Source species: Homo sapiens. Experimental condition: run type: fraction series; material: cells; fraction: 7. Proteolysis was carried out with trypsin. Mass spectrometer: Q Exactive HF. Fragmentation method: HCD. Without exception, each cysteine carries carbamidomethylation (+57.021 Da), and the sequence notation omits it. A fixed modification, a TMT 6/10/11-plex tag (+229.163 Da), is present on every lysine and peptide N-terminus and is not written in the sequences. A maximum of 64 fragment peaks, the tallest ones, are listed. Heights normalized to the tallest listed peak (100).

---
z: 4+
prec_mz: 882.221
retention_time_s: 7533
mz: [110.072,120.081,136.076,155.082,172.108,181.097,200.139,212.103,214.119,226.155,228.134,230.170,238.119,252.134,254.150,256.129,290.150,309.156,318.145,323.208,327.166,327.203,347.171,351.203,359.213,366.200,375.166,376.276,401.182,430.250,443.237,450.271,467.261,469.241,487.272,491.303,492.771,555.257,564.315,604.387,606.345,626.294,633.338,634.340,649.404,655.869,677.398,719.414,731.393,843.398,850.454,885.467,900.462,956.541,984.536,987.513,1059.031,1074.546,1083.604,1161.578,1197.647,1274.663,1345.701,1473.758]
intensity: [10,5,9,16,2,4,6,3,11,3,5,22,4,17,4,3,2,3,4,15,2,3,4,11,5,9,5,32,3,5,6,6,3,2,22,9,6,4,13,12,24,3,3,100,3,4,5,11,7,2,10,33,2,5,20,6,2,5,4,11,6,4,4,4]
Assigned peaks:
376.28: y1 +K
491.30: y2 +D
604.39: y3 +I
719.41: y4 +D
850.45: y5 +M
987.51: y6 +H
1074.55: y7 +S
1161.58: y8 +S
1274.66: y9 +I
1345.70: y10 +A
1473.76: y12 +GA
900.46: y16(2+)
1059.03: y19(2+) +PGY
359.21: b1 +E
430.25: b2 +A
487.27: b3 +G
634.34: b4 +F
731.39: b5 +P
885.47: b7 +PG
984.54: b8 +V
1083.60: b9 +V
1197.65: b10 +N
351.20: y4-H2O(2+)
606.35: a4
956.54: a8
155.08: int. PG
200.14: int. NI-CO
214.12: int. VN
228.13: int. NI
238.12: int. GPT-H2O
252.13: int. PPG
254.15: int. PGV
256.13: int. GPT
318.15: int. PGY
327.17: int. GPTA
327.20: int. VNI
375.17: int. PGYG
450.27: int. PPGVV
467.26: int. PGVVN
469.24: int. PTAGAA
564.32: int. PPGVVN
110.07: imm. H
120.08: imm. F
136.08: imm. Y
230.17: intact tag
Peptide call: EAGFPPGVVNIVPGYGPTAGAAISSHMDIDK 99%
Modified residues: only the fixed ones; Formula: C153[13C]8H251N37[15N]2O47S; Calculated mass: 3524.8379 Da; Explained intensity: 86%; Backbone bonds with an ion: 22 of 30; Protein match: Aldehyde dehydrogenase 1A1 (ALDH1A1, P00352); Observed mass: 3524.855 Da; Stretches of unproven order: P6-G7, I11-V12, P13-Y15, G16-A19, G20-A21